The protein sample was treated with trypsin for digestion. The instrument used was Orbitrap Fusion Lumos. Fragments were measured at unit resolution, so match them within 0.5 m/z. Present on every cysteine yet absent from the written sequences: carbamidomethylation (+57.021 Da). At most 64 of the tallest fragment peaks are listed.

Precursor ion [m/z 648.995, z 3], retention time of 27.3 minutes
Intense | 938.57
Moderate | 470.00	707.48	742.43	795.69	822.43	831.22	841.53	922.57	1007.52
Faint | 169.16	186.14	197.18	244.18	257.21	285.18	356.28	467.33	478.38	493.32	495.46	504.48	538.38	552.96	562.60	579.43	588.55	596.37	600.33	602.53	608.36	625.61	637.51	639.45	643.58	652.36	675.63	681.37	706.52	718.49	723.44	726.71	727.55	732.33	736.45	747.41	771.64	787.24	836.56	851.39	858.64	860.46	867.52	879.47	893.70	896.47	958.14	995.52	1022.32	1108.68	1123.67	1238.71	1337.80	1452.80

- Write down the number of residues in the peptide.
  A total of 17 residues.

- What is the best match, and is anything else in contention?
  FHAHDVDGKPVYTGVFR
Probability: 99%
Alternatives: nothing close

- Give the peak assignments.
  [(938.57, "y8"), (742.43, "y6"), (831.22, "y15++"), (470.00, "y8++"), (1007.52, "b9"), (822.43, "b7"), (841.53, "y7"), (795.69, "y14++"), (707.48, "b6"), (579.43, "y5"), (285.18, "b2"), (879.47, "b8"), (600.33, "y16+++"), (608.36, "b5"), (504.48, "b9++"), (562.60, "y10++"), (356.28, "b3"), (552.96, "b10++"), (1123.67, "y10"), (478.38, "y4"), (1238.71, "y11"), (602.53, "b11++"), (1337.80, "y12"), (1452.80, "y13"), (493.32, "b4"), (257.21, "a2")]

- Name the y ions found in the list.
  y4, y5, y6, y7, y8, y10, y11, y12, y13, y14, y15 and y16.